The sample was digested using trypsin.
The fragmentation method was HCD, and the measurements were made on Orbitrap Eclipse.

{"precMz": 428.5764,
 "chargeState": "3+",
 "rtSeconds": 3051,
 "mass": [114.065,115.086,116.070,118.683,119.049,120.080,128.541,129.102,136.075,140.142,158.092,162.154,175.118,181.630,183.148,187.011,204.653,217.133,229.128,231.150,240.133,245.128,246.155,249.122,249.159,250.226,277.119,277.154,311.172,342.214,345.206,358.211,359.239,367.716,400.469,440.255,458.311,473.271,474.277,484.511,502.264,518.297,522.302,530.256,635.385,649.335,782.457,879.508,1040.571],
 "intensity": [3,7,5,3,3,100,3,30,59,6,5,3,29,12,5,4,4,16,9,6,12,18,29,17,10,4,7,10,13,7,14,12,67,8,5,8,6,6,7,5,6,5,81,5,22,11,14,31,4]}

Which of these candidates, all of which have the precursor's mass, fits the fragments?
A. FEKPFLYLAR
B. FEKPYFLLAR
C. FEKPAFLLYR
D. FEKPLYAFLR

Pick A, FEKPFLYLAR. Matching the b and y ions to the spectrum gives 11 for A, 8 for B, 6 for C and 6 for D.

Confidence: confident, 99%
Ion assignments: 120.08 immonium F, 522.30 y4, 359.24 y3, 136.08 immonium Y, 879.51 y7, 246.16 y2, 175.12 y1, 635.39 y5, 245.13 int PF, 249.12 a2, 217.13 int PF-CO, 782.46 y6, 358.21 int PFL, 649.34 b5, 249.16 int LY-CO, 277.15 int LY, 229.13 y2-NH3, 440.26 y7^2+, 342.21 y3-NH3, 277.12 b2, 502.26 b4, 158.09 y1-NH3